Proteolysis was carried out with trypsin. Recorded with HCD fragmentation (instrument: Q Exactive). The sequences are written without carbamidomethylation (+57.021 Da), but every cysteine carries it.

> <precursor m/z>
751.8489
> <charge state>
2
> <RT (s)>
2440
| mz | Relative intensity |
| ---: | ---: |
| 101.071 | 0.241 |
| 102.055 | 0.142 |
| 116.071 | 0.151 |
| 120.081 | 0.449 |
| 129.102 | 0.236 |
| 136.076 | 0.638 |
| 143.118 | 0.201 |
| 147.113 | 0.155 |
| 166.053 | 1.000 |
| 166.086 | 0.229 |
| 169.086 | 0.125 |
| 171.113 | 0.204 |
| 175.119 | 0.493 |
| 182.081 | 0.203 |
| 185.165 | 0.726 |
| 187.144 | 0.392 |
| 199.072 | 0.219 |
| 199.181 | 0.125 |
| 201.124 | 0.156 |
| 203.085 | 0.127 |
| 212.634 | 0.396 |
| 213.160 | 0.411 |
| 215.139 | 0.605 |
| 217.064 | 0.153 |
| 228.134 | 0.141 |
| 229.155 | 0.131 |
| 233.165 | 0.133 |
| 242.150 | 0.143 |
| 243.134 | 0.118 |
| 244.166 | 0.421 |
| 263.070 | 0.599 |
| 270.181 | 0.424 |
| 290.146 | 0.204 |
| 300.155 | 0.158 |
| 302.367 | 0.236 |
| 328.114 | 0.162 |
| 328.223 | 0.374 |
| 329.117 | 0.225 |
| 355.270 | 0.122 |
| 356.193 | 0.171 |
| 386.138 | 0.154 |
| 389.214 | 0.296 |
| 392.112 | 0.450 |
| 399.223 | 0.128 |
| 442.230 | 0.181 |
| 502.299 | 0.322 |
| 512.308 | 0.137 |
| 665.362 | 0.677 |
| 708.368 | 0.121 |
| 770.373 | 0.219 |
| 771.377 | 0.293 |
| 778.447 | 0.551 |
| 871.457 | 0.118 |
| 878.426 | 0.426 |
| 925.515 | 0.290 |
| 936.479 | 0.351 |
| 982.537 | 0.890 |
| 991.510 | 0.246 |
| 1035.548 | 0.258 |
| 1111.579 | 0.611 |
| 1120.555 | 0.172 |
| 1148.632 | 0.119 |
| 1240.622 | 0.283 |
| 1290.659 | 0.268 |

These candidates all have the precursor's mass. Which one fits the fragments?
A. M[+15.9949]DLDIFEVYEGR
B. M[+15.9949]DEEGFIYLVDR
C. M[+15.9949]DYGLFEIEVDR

B, sequence M[+15.9949]DEEGFIYLVDR.

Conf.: high
Assignments:
102.055 → immonium E
120.081 → immonium F
136.076 → immonium Y
175.119 → y1
199.072 → b2-CH4SO
263.070 → b2
290.146 → y2
328.114 → b3-CH4SO
389.214 → y3
392.112 → b3
502.299 → y4
665.362 → y5
778.447 → y6
925.515 → y7
982.537 → y8
1111.579 → y9
1240.622 → y10